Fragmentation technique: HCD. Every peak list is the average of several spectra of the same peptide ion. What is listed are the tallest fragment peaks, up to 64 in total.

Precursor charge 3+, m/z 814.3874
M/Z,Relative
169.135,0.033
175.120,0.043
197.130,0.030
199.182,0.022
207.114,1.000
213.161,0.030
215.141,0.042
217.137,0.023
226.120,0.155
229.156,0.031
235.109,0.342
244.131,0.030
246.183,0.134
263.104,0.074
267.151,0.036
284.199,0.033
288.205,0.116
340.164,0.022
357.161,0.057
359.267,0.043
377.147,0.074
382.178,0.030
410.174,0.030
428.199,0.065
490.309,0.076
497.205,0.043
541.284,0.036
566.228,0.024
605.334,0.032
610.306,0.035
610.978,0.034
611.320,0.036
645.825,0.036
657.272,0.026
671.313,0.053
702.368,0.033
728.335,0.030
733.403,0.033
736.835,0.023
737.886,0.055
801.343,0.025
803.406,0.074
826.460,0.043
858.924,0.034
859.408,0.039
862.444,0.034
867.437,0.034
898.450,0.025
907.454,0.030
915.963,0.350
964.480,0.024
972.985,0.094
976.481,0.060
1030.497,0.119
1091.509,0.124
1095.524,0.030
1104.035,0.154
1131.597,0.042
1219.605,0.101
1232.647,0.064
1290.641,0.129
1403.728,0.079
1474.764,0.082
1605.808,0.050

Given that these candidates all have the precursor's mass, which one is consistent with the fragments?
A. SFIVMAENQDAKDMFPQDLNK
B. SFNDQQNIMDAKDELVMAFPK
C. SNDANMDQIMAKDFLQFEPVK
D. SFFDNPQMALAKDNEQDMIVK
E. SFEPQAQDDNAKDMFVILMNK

Answer: D

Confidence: 0.99
Interpreted peaks: {"207.114": "a2", "915.963": "y16²⁺", "235.109": "b2", "226.120": "int. PQ", "1104.035": "y19²⁺", "246.183": "y2", "1290.641": "y11", "1091.509": "y9", "1030.497": "y18²⁺", "1219.605": "y10", "972.985": "y17²⁺", "1474.764": "y13", "1403.728": "y12", "490.309": "y4", "377.147": "int. FDN", "263.104": "int. FD", "803.406": "y14²⁺", "428.199": "int. PQMA", "976.481": "y8", "357.161": "int. PQM", "737.886": "y13²⁺", "1605.808": "y14", "359.267": "y3", "497.205": "b4", "541.284": "int. PQMAL", "645.825": "y11²⁺", "610.306": "y10²⁺", "867.437": "y15²⁺", "858.924": "y15-NH3²⁺", "862.444": "y7", "702.368": "y12²⁺", "605.334": "y5", "229.156": "y2-NH3", "907.454": "y16-NH3²⁺", "244.131": "int. KD", "410.174": "int. FFD", "382.178": "b3", "1095.524": "y19-NH3²⁺", "213.161": "int. IV", "964.480": "y17-NH3²⁺", "340.164": "int. NPQ"}